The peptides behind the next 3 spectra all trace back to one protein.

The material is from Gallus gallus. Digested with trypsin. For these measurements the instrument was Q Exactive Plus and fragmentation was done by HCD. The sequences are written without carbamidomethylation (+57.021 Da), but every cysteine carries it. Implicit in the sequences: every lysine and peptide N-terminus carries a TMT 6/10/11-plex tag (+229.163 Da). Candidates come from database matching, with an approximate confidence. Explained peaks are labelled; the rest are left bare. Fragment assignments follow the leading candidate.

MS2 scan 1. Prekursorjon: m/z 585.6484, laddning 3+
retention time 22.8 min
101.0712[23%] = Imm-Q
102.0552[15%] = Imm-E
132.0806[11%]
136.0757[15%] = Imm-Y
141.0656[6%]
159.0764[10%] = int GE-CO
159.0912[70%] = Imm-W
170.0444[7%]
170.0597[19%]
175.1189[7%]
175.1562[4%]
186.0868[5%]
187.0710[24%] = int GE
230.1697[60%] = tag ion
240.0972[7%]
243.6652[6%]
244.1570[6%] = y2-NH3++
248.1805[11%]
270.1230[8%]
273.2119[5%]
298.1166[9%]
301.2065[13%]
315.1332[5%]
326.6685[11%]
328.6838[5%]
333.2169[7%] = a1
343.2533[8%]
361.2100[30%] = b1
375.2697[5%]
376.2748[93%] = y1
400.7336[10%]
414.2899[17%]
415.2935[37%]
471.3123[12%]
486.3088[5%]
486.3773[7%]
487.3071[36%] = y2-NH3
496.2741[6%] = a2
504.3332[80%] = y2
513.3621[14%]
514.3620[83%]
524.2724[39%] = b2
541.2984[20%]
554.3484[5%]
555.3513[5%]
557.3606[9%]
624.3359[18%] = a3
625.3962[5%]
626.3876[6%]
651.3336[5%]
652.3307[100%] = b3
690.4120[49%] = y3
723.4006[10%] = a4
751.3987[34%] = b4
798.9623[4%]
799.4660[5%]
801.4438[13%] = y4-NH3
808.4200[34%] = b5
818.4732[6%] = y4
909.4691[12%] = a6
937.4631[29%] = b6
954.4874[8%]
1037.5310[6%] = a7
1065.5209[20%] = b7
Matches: {"MYQVGEQWQK": "near certain, 99%"}

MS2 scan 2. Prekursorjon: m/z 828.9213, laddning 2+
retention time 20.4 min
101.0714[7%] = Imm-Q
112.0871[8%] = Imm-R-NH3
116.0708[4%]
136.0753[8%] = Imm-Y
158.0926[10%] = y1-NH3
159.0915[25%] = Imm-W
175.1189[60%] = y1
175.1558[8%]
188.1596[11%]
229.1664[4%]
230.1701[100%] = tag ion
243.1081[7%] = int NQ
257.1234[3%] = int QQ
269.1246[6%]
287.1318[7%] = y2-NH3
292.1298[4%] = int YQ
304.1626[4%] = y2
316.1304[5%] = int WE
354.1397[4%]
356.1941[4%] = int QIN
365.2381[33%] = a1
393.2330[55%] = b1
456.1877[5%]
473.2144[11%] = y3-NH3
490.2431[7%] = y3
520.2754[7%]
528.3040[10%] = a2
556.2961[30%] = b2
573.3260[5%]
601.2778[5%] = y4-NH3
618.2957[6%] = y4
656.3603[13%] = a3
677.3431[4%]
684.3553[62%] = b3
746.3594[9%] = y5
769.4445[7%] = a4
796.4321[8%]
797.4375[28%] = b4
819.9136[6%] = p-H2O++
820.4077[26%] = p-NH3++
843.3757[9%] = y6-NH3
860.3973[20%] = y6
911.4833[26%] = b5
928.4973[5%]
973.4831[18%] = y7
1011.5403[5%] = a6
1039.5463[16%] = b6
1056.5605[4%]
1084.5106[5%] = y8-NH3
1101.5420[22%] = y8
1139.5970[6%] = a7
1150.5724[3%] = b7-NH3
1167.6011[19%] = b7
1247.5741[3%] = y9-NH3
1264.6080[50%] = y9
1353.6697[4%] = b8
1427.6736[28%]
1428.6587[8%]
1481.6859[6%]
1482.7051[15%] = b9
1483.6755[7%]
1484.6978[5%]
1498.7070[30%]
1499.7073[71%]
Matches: {"YYQINQQWER": "near certain, 99%"}

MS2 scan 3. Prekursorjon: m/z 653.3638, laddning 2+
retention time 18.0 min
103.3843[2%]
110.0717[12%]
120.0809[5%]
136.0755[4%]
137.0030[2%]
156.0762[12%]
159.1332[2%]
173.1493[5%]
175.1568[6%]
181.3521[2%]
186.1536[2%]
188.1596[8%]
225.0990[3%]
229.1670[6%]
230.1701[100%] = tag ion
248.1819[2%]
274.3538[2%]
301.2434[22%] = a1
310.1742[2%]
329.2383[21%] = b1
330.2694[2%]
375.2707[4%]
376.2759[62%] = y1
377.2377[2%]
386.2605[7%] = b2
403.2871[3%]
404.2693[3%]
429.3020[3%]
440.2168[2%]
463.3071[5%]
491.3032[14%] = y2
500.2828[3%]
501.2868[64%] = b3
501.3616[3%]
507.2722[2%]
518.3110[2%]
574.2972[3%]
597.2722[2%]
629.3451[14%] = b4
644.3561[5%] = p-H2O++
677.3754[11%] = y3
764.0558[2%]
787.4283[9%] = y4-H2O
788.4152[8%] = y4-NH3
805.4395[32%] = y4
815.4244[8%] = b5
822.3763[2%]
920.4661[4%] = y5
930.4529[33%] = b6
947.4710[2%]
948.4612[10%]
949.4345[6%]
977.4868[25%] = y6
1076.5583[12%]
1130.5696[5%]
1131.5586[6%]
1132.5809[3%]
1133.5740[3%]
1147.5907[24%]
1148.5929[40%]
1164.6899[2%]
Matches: {"VGDQWDK": "near certain, 99%"}

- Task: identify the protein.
  Fibronectin (FN1, P11722).